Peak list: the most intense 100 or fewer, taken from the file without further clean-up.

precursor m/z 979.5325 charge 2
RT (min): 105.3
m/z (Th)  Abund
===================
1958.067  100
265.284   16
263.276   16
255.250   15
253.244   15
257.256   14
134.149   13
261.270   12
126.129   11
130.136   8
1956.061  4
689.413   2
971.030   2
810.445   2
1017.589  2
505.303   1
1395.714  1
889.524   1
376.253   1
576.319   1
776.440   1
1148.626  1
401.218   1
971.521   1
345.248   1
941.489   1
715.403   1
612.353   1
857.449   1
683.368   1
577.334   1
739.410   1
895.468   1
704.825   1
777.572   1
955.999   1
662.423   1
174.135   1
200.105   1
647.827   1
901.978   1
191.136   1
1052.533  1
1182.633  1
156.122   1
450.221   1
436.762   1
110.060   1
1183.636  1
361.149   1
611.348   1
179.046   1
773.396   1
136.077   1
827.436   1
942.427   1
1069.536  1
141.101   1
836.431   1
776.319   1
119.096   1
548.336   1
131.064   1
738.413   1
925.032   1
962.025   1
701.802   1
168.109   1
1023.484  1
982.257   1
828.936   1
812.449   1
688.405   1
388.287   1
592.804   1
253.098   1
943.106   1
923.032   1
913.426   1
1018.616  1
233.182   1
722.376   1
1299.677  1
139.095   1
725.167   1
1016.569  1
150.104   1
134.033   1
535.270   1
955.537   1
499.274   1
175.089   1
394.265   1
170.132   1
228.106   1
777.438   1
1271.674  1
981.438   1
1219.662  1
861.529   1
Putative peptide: (tmtpro)-AEAISLQMAQC(cam)K(tmtpro)
Reliability: 90%
Modifications: a TMTpro tag on the N-terminus, carbamidomethylation on C11 and a TMTpro tag on K12
Chemical formula: C71[13C]14H146N18[15N]4O25S2
Share of listed intensity explained: 57%
Cleavages seen: 9 of 11
Measured neutral mass: 1957.050 Da
Order not fixed by the main ion series: A3-I4, C11-K12
Ions assigned: [(1958.067, "parent"), (134.149, "tag reporter"), (126.129, "tag reporter"), (130.136, "tag reporter"), (689.413, "b4"), (971.030, "parent-NH3^2"), (810.445, "y4"), (1017.589, "b7"), (505.303, "b2"), (889.524, "b6"), (376.253, "b1"), (776.440, "b5"), (1148.626, "b8"), (941.489, "y5"), (683.368, "y9-NH3^2"), (739.410, "y3"), (1052.533, "y6-NH3"), (1182.633, "y7"), (1183.636, "y7 13C"), (611.348, "y2"), (1069.536, "y6"), (548.336, "a3"), (722.376, "y3-NH3"), (535.270, "y6^2"), (777.438, "b5 13C"), (1219.662, "b9")]

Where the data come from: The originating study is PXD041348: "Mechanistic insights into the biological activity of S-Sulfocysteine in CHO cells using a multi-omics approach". Derived from Cricetulus griseus. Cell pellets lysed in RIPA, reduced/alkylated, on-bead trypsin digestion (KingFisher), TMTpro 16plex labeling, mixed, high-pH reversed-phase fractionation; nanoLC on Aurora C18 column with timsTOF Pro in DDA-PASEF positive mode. Experimental condition: run type: fraction series; strain: CHO-K1 GS; material: cells; extract: tryptic peptides, high pH reversed-phase fraction; fraction: fraction 3. The protease here was trypsin. Mass spectrometer used: timsTOF Pro.